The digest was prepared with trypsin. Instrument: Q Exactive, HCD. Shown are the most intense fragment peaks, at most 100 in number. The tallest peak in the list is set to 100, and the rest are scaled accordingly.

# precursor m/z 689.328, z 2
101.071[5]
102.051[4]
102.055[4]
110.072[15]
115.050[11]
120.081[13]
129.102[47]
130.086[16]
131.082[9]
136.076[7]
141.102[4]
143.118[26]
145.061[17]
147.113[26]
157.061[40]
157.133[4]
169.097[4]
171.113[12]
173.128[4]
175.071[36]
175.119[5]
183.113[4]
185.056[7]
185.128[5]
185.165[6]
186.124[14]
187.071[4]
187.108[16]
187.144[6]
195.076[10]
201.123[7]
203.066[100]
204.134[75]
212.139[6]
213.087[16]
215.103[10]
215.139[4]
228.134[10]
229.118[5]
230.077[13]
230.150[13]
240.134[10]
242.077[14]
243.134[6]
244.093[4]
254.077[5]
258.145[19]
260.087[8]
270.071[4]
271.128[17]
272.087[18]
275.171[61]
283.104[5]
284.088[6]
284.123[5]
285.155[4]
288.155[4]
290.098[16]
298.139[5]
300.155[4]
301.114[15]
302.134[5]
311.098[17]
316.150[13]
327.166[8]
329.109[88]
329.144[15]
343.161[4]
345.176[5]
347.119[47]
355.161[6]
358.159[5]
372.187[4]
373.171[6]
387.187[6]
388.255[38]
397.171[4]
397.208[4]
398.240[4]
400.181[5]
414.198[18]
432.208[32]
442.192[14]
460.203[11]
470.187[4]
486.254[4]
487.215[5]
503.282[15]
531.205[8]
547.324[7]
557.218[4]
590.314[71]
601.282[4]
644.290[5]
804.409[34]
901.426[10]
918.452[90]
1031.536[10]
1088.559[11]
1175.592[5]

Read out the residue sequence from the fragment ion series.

Since the precursor at m/z 689.328 has charge 2+, its neutral mass is 1376.641 Da.

Stepping through the y ions from the C-terminus, beginning from water plus a proton (19.018):
y1 147.113: +128.095 = K
y2 204.134: +57.021 = G
y3 275.171: +71.037 = A
y4 388.255: +113.084 = L/I
y5 503.282: +115.027 = D
y6 590.314: +87.032 = S
y8 804.409: +214.095 = tentatively D + V, order unknown
y9 918.452: +114.043 = N
y10 1031.536: +113.084 = L/I
y11 1088.559: +57.023 = G
y12 1175.592: +87.033 = S
Taking the last y ion from MH+ leaves 202.06 = tentatively D + S, order unknown

Starting from a proton (1.007), the b series reads from the N-terminus:
b2 203.066: +202.059 = tentatively A + M, or D + S, order unknown
b3 290.098: +87.032 = S
b4 347.119: +57.021 = G
b5 460.203: +113.084 = L/I

Reading, N- to C-terminus: [202.059 Da]SGLN[214.095 Da]SDLAGK (unresolved stretches are given as masses). Any L could be I.

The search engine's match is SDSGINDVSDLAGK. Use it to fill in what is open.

- SD: calculated 202.059, observed 202.059
- DV: calculated 214.095, observed 214.095
The peptide's calculated mass is 1376.642 Da.

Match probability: 99%
Peaks accounted for: y1 at 147.11 | y2 at 204.13 | y3 at 275.17 | y4 at 388.26 | y5 at 503.28 | y6 at 590.31 | y8 at 804.41 | y9 at 918.45 | y10 at 1031.54 | y11 at 1088.56 | y12 at 1175.59 | b2 at 203.07 | b3 at 290.10 | b4 at 347.12 | b5 at 460.20 | y1-H2O at 129.10 | y1-NH3 at 130.09 | y2-H2O at 186.12 | y2-NH3 at 187.11 | y3-NH3 at 258.15 | y5-NH3 at 486.25 | y9-NH3 at 901.43 | b2-H2O at 185.06 | b3-H2O at 272.09 | b4-H2O at 329.11 | b5-H2O at 442.19 | b6-NH3 at 557.22 | a2 at 175.07 | a5 at 432.21 | int. GI-CO at 143.12 | int. SG at 145.06 | int. LA-CO at 157.13 | int. GI at 171.11 | int. LA at 185.13 | int. DL-CO at 201.12 | int. DV at 215.10 | int. IN at 228.13 | int. DL at 229.12 | int. ND at 230.08 | int. DSG-H2O at 242.08 | int. DSG at 260.09 | int. DVS-H2O at 284.12 | int. GIN at 285.16 | int. SDL-H2O at 298.14 | int. DLA at 300.16 | int. DVS at 302.13 | int. SDL at 316.15 | int. NDV at 329.14 | int. IND at 343.16 | int. SGIN at 372.19 | int. DSGI at 373.17 | int. SDLA at 387.19 | int. GIND at 400.18